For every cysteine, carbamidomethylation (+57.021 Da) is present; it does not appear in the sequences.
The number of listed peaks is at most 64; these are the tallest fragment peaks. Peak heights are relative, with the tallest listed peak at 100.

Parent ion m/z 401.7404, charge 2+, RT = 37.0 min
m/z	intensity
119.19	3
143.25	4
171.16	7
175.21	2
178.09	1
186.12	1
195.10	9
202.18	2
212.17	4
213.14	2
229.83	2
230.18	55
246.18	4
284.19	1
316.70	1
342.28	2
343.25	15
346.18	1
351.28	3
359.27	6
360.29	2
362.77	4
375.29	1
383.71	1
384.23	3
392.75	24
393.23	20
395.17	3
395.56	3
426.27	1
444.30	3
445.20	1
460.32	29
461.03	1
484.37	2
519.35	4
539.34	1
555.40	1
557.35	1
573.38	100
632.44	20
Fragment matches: 246.18 is y(2)+ +AR, 359.27 is y(3)+ +L, 460.32 is y(4)+ +T, 573.38 is y(5)+ +L, 351.28 is y(6)++ +Q, 230.18 is b(2)+ +TQ, 343.25 is b(3)+ +L, 444.30 is b(4)+ +T, 557.35 is b(5)+ +L, 212.17 is b(2)-H2O+, 392.75 is precursor-H2O++
Match: TQLTLAR
How sure: 99%
Modifications: none
Calculated mass: 801.4709 Da
Precursor error: -5.7 ppm
Share of listed intensity explained: 69%
Backbone bonds with an ion: 5 of 6
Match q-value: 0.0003
Observed mass: 801.466 Da
Stretches of unproven order: A6-R7

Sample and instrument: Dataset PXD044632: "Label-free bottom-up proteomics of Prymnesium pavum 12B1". Sample from Prymnesium parvum. Sample details: strain: 12B1; material: lyophilized cell pellet; extract: tryptic peptides (urea/SDS lysate). Enzyme used for proteolysis: trypsin. Acquisition: CID on Orbitrap Fusion. Low-resolution MS/MS; allow 0.5 m/z on fragment masses.